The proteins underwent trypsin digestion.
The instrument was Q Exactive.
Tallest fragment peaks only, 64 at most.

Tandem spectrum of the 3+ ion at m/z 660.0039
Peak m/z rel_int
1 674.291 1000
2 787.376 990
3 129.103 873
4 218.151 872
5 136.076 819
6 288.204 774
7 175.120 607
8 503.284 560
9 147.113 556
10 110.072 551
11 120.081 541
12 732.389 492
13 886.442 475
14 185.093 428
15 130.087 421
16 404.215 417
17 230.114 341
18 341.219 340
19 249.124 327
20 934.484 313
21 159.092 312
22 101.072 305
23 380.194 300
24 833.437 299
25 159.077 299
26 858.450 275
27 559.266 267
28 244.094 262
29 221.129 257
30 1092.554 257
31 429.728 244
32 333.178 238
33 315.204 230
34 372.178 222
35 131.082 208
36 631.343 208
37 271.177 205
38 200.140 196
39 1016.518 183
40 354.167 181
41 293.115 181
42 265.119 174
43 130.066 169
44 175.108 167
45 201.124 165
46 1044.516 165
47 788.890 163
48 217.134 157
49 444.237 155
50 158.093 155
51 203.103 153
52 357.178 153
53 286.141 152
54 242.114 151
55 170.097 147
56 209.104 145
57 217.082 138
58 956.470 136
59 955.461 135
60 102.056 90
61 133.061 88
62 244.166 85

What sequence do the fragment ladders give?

Precursor neutral mass is 1976.990 Da (m/z 660.0039, charge state 3+).

y series read C-terminus first; origin at water plus a proton (19.018):
y1 147.113: +128.095 = K
y2 218.151: +71.038 = A
y3 333.178: +115.027 = D
y4 404.215: +71.037 = A
y5 503.284: +99.069 = V
y6 631.343: +128.059 = Q
y7 732.389: +101.046 = T
y8 833.437: +101.048 = T
y9 934.484: +101.047 = T
y11 1092.554: +158.070 = possibly A + S, or G + T (order not shown)
Whole peptide (MH+) minus the last y ion: 885.44 = a gap, not read here

b ladder, read from the N-terminal end, beginning with a proton (1.007):
b ion 444.237: +443.230 = a gap, not read here
b ion 559.266: +115.029 = maybe D
b ion 674.291: +115.025 = D
b ion 787.376: +113.085 = L/I
b ion 886.442: +99.066 = V
b ion 1044.516: +158.074 = possibly A + S, or G + T (order not shown)

The steps fix {443.230}{115.029}DLV{158.074}TTTQVADAK, where a mass stands for residues that they leave open. Read L as L or I.

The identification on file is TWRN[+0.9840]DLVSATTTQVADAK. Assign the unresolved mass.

Gap 443.230 -> TWR (443.228)
Gap 115.029 -> N[+0.9840] (115.027)
Gap 158.074 -> SA (158.069)
The whole peptide comes to 1976.980 Da, against 1976.990 measured.

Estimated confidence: high
Fragment ions:
- immonium Q, 101.072
- y1-H2O+, 129.103
- y1-NH3+, 130.087
- SA-CO internal, 131.082
- y1+, 147.113
- SA internal, 159.077
- immonium W, 159.092
- TT-CO internal, 175.108
- TT-H2O internal, 185.093
- y2-H2O+, 200.140
- y2-NH3+, 201.124
- TT internal, 203.103
- y2+, 218.151
- TQ internal, 230.114
- VAD internal, 286.141
- y3+, 333.178
- VADA internal, 357.178
- y4+, 404.215
- b3+, 444.237
- y5+, 503.284
- b4+, 559.266
- y6+, 631.343
- b5+, 674.291
- y7+, 732.389
- b6+, 787.376
- y8+, 833.437
- a7+, 858.450
- b7+, 886.442
- y9+, 934.484
- b8-H2O+, 955.461
- b8-H2O+ iso1, 956.470
- a9+, 1016.518
- b9+, 1044.516
- y11+, 1092.554